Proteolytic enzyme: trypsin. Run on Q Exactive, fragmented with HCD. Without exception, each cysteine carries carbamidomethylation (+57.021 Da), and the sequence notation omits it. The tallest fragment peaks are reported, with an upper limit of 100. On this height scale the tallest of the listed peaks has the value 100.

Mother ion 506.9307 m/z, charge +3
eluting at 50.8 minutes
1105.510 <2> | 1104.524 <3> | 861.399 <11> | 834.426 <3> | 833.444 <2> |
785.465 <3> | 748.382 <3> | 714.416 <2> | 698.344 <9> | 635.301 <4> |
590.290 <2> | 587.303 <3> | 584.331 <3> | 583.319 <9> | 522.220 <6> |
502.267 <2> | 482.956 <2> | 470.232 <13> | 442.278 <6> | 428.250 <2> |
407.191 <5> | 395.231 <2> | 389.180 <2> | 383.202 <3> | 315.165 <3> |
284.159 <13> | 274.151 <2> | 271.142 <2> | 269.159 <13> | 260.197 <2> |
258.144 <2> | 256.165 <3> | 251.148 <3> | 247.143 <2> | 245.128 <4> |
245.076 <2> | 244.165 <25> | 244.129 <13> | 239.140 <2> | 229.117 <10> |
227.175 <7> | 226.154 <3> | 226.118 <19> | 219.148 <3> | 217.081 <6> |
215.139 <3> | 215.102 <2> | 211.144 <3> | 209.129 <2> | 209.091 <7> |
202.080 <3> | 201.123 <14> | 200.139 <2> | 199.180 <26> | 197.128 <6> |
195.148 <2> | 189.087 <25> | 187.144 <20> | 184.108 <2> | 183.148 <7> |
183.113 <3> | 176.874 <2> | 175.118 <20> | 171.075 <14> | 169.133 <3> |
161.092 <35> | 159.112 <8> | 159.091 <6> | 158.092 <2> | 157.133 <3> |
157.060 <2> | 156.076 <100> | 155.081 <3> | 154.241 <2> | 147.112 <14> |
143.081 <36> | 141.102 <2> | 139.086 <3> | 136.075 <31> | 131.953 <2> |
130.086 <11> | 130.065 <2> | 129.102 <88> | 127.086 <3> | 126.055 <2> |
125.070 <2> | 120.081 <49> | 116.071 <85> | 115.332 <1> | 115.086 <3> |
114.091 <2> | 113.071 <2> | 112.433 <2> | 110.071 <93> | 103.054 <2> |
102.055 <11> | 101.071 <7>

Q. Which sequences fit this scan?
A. STLIDKYDLSNLH (very strong, 99%)

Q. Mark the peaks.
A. 156.076 is y1; 269.159 is y2; 383.202 is y3; 470.232 is y4; 583.319 is y5; 698.344 is y6; 861.399 is y7; 1104.524 is y9; 189.087 is b2; 251.148 is y2-H2O; 171.075 is b2-H2O; 284.159 is b3-H2O; 161.092 is a2; 315.165 is LSN internal; 407.191 is DKY internal; 428.250 is LSNL internal; 522.220 is DKYD internal; 110.071 is imm H; 136.075 is imm Y

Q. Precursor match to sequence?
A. Theoretical m/z 506.9315; mass error -1.5 ppm.

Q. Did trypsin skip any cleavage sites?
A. Number missed: 1, directly after K6.

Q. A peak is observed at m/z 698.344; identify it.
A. m/z 698.344 is assigned as y6, that is, the last 6 residues (DLSNLH), charge 1+.